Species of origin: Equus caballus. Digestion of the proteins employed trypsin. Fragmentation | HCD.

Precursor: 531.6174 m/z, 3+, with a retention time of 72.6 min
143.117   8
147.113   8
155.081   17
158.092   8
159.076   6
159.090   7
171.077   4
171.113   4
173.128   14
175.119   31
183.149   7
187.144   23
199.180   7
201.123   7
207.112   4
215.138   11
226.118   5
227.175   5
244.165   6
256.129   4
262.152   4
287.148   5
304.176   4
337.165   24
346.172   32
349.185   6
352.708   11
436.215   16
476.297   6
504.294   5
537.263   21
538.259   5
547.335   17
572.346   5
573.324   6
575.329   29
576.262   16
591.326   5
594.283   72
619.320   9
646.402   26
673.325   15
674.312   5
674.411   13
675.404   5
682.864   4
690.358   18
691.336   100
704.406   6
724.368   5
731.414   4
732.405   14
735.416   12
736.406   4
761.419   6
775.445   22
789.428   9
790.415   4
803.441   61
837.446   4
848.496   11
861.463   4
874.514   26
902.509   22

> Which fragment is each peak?
y(1) +R 175.119, y(2) +S 262.152, y(3) +S 349.185, y(4) +S 436.215, y(5) +T 537.263, y(6) +G 594.283, y(7) +P 691.336, y(7)^2 346.172, y(13)^2 682.864, b(5) 619.320, b(6) +I 732.405, b(7) +A 803.441, b(8) +V 902.509, y(1)-NH3 158.092, y(7)-H2O 673.325, y(7)-NH3 674.312, y(7)-H2O^2 337.165, a(2) 201.123, a(5) 591.326, a(6) 704.406, a(7) 775.445, a(8) 874.514, int. AV-CO 143.117, int. PG 155.081, int. GT 159.076, int. AV 171.113, int. PGT 256.129, int. FR 304.176, int. FRSI 504.294

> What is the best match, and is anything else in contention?
1) IDFRSIAVPGTSSSR (99%)

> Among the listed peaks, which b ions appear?
b5, b6, b7 and b8.

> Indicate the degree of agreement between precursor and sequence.
Compared with the calculated m/z (531.6179), the error amounts to -0.9 ppm.

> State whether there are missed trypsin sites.
Missed cleavage count: 1; located after R4.